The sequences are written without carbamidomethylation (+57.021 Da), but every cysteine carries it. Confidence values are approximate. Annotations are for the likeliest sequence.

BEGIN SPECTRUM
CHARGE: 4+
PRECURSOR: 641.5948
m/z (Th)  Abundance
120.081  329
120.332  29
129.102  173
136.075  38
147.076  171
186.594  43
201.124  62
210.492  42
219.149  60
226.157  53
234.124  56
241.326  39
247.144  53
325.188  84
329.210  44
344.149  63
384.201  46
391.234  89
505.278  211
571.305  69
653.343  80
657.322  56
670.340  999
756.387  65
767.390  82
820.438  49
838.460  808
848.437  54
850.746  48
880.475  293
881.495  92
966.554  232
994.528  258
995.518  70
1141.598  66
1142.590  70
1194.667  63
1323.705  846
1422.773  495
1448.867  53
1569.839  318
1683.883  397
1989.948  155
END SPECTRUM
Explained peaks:
mz,ion
391.234,y3 +PFK
505.278,y4 +N
838.460,y7 +PHV
966.554,y8 +K
1194.667,y10 +DI
1323.705,y11 +E
1422.773,y12 +V
1569.839,y13 +F
1683.883,y14 +N
226.157,b2 +KP
670.340,b6
767.390,b7 +P
384.201,b7++
880.475,b8 +L
994.528,b9 +N
1141.598,b10 +F
571.305,b10++
129.102,y1-H2O
653.343,y11-H2O++
219.149,int(FV-CO)
247.144,int(FV)
325.188,int(PLN)
344.149,int(VED)
120.081,Imm-F
Leading candidate: KPVESEPLNFVEDIKPHVNPFK [0.99]
Calculated monoisotopic mass: 2562.3482 Da; Error: +0.7 ppm; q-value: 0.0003

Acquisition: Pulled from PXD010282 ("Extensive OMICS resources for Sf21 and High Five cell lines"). Species listed for the study: Spodoptera frugiperda and Trichoplusia ni. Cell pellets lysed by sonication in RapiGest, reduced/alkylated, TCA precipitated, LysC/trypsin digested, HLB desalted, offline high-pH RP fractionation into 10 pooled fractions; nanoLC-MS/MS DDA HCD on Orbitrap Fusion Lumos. Sample details: strain: High Five; material: cells; extract: tryptic peptides, high pH reversed-phase prefractionated; method: MaxQuant Andromeda peak list, HCD FTMS. Digestion was done with trypsin. Fragment peaks have been charge-reduced to 1+ wherever their charge could be determined.